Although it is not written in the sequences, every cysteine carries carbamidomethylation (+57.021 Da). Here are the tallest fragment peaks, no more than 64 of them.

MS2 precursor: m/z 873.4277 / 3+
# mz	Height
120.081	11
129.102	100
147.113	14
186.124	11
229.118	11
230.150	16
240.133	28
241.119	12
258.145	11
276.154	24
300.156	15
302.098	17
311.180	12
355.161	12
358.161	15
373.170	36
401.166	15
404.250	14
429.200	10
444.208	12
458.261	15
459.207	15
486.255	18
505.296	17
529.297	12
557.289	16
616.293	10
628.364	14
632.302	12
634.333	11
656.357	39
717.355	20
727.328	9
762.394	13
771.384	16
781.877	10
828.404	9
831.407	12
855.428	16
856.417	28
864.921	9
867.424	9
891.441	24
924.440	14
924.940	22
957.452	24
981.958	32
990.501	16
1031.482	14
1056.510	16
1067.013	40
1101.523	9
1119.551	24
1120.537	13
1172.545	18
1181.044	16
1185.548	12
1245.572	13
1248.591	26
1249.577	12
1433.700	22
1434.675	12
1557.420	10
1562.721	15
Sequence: KEDIAVN(deam)GEVEGKEEVEQETKEK 99%
Modifications: deamidation on N7; Elemental formula: C109H180N28O46; Calculated monoisotopic mass: 2617.2607 Da; Precursor error: +0.2 ppm; Matched intensity: 87%; Backbone bonds with an ion: 21 of 22; Organism: Homo sapiens; Neutral mass: 2617.261 Da
Peak assignments: 147.11: y1, 276.15: y2, 404.25: y3, 505.30: y4, 634.33: y5, 762.39: y6, 891.44: y7, 990.50: y8, 1119.55: y9, 1248.59: y10, 1433.70: y12, 717.36: y12++, 1562.72: y13, 781.88: y13++, 831.41: y14++, 924.44: y16++, 981.96: y17++, 1031.48: y18++, 1067.01: y19++, 1181.04: y21++, 1245.57: y22++, 258.15: b2, 373.17: b3, 486.26: b4, 557.29: b5, 656.36: b6, 771.38: b7, 828.40: b8, 957.45: b9, 1056.51: b10, 1185.55: b11, 129.10: y1-H2O, 1101.52: y9-H2O, 616.29: y10-NH3++, 1172.55: y21-NH3++, 240.13: b2-H2O, 241.12: b2-NH3, 355.16: b3-H2O, 855.43: b16-H2O++, 230.15: a2, 458.26: a4, 529.30: a5, 628.36: a6, 867.42: precursor-H2O+++, 186.12: int(GK), 229.12: int(DI), 300.16: int(DIA), 302.10: int(N(deam)GE), 358.16: int(EDI), 401.17: int(VN(deam)GE), 444.21: int(EGKE), 924.94: y16++ 13C

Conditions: This one is from Homo sapiens. The sample: clinical group: histologically normal; time: adult; material: spinal cord; extract: basic reversed-phase peptide fractionation; method: basic reversed-phase fractionation, LTQ Orbitrap Elite; fraction: 08. Proteolysis was carried out with trypsin. Fragmentation mode: HCD.